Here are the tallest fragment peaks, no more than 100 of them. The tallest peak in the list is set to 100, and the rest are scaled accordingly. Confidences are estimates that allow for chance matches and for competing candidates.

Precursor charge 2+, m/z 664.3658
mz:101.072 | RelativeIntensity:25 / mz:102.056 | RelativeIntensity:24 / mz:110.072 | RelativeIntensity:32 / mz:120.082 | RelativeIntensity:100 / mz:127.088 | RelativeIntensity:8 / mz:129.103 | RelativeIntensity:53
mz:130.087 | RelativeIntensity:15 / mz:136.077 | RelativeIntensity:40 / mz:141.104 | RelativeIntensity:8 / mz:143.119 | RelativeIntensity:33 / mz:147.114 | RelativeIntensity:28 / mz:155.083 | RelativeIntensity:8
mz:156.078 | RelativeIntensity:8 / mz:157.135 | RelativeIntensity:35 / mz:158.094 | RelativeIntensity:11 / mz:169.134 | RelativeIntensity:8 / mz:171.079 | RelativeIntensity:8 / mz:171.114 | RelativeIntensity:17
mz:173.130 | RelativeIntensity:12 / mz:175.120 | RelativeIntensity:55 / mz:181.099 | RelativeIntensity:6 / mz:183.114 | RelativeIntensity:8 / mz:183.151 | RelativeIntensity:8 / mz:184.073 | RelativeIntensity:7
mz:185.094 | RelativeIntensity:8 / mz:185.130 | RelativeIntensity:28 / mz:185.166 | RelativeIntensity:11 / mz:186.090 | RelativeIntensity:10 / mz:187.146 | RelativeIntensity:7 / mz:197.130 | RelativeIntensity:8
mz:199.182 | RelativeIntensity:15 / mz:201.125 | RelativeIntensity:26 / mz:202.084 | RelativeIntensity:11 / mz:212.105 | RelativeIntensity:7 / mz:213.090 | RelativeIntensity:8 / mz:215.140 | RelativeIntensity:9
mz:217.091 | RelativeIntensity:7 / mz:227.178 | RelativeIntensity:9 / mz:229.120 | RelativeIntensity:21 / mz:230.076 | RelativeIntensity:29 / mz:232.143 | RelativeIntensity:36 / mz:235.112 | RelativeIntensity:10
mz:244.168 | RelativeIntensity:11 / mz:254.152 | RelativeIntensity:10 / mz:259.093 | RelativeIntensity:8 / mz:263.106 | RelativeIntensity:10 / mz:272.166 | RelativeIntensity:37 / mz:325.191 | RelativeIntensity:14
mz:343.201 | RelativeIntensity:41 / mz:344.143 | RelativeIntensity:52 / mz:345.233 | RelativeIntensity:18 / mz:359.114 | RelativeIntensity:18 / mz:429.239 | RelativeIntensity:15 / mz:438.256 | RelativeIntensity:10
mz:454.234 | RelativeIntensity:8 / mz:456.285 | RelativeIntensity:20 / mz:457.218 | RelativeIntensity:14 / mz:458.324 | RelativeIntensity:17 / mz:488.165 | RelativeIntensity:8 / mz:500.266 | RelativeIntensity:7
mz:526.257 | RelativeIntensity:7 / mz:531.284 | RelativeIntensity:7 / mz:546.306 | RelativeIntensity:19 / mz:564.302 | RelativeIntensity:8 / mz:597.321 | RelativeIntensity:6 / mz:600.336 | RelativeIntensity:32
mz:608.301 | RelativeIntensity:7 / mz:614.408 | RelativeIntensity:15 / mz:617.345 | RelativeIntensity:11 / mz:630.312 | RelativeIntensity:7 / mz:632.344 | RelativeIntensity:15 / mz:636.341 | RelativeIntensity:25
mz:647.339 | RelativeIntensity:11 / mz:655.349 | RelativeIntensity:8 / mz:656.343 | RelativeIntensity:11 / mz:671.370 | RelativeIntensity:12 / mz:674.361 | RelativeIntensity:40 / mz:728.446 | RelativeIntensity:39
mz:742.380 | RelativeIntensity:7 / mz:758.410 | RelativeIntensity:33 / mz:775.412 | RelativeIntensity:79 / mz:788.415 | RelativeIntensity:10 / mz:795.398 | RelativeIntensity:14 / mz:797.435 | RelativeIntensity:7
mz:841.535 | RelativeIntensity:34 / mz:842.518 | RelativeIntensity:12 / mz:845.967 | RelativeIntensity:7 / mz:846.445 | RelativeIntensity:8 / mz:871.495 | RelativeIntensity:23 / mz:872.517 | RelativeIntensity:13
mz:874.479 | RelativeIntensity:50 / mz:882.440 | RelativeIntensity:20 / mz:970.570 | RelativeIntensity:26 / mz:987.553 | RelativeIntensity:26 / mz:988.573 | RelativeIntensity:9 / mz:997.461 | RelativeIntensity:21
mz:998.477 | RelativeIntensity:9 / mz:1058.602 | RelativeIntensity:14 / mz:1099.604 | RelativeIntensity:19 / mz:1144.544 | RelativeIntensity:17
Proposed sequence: IDDILSAPDLQK - high
Precursor error: +10.5 ppm
Explained intensity: 18%
Bond coverage: 7 of 11
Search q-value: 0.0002
Protein match: Armadillo repeat-containing X-linked protein 1 (ARMCX1, Q9P291)
Location: 198-209
Organism: Homo sapiens
Observed mass: 1326.717 Da
Order not shown by the fragments: I1-D2, P8-Q11
Peak annotations:
* 147.114 = y1
* 600.336 = y5
* 671.370 = y6
* 758.410 = y7
* 871.495 = y8
* 1099.604 = y10
* 229.120 = b2
* 344.143 = b3
* 129.103 = y1-H2O
* 130.087 = y1-NH3
* 201.125 = a2
* 655.349 = prec-H2O^2
* 101.072 = imm(Q)

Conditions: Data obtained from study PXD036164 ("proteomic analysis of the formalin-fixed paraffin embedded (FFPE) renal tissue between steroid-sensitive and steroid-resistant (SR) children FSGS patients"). Source organism: Homo sapiens. Recorded for this sample: material: kidney biopsy, formalin-fixed paraffin-embedded; clinical group: focal segmental glomerulosclerosis (children). Enzymatic digestion was performed using trypsin. The instrument was Q Exactive HF, and the fragmentation method was HCD.